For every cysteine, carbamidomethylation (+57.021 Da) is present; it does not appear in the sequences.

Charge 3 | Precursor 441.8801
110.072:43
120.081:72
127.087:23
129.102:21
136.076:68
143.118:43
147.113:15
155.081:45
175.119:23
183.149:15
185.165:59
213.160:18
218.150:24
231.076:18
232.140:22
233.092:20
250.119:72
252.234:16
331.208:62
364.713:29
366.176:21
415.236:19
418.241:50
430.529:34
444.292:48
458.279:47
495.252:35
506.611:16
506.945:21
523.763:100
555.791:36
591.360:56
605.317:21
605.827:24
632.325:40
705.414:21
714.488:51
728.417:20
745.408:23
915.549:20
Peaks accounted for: 110.072 imm(H), 120.081 imm(F), 136.076 imm(Y), 175.119 y1+, 185.165 internal IV-CO, 213.160 internal IV, 232.140 y2+, 250.119 a2+, 331.208 y3+, 364.713 y6++, 415.236 y7++, 444.292 y4+, 495.252 y8++, 523.763 y9++, 591.360 y5+, 728.417 y6+
Putative IDs:
- NYGCTHFIVGR (prob. 0.99)
Modified residues: only the fixed ones
Chemical formula: C58H86N18O16S
Calculated mass: 1322.6190 Da
Mass error: -0.4 ppm
Share of listed intensity explained: 53%
From protein: Sulfate adenylyltransferase (sat, P74241)
Measured neutral mass: 1322.618 Da

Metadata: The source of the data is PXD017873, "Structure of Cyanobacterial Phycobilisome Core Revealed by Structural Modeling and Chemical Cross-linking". Source organism: Synechocystis sp. PCC 6803 substr. GT-S. The sample: treatment: BS3 chemical cross-linking. Enzymatic digestion was performed using trypsin. Instrument | Q Exactive HF.